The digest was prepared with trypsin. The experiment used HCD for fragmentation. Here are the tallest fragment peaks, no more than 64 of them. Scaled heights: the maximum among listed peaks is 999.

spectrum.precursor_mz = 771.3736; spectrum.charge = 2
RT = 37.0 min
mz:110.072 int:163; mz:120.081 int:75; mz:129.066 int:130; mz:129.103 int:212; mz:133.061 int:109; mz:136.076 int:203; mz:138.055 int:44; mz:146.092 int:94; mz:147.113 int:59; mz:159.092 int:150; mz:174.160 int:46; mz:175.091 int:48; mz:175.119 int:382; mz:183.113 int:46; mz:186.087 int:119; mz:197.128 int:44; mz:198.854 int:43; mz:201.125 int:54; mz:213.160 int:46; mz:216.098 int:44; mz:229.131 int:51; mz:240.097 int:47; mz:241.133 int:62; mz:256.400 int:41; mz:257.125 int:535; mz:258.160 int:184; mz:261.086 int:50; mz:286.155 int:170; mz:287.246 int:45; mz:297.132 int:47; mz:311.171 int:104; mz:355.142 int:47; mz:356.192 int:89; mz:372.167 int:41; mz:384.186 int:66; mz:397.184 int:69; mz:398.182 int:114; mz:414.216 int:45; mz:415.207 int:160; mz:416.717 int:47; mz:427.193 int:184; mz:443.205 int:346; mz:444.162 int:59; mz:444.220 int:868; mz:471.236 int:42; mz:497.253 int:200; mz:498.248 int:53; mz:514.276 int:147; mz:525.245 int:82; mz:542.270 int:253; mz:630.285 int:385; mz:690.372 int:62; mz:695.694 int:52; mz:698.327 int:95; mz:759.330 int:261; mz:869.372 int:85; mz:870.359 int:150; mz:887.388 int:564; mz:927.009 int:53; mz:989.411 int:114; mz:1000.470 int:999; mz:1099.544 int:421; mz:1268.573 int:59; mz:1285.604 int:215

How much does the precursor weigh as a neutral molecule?
1540.733 Da = 2 × (m/z − 1.00728).

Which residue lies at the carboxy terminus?
R, that is, arginine.

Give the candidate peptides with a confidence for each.
AGQWVIQEGEPGDR [0.99]

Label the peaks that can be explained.
- 175.119: y1
- 444.220: y4
- 630.285: y6
- 759.330: y7
- 887.388: y8
- 1000.470: y9
- 1099.544: y10
- 129.066: b2
- 257.125: b3
- 443.205: b4
- 542.270: b5
- 427.193: y4-NH3
- 869.372: y8-H2O
- 870.359: y8-NH3
- 240.097: b3-NH3
- 525.245: b5-NH3
- 229.131: a3
- 415.207: a4
- 514.276: a5
- 186.087: GQ internal
- 213.160: VI internal
- 258.160: WV-CO internal
- 286.155: WV internal
- 372.167: GQW internal
- 414.216: QWV internal
- 471.236: GQWV internal
- 159.092: imm W

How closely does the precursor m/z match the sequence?
Calculated m/z 771.3708 implies an error of +3.6 ppm.